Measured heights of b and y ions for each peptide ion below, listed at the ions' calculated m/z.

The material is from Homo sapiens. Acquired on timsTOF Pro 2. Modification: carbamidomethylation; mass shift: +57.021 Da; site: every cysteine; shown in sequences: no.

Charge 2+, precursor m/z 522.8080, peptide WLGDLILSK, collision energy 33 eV
234.145	29	y2
347.229	66	y3
460.313	20	y4
573.397	54	y5
585.303	22	b5
688.424	31	y6
698.387	27	b6
745.445	100	y7
858.529	47	y8

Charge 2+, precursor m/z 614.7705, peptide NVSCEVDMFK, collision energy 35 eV
214.119	100	b2
294.181	71	y2
425.222	80	y3
540.249	92	y4
639.317	32	y5
768.360	61	y6
804.319	64	b7
928.390	80	y7
1015.422	77	y8

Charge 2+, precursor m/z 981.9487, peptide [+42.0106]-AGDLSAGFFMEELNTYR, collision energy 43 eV
286.103	68	b3
399.187	100	b4
439.230	66	y3
553.273	58	y4
557.257	70	b6
614.278	43	b7
761.346	72	b8
795.400	35	y6
924.442	24	y7
1039.455	47	b10
1055.483	64	y8
1202.551	9	y9
1406.641	20	y11
1477.678	44	y12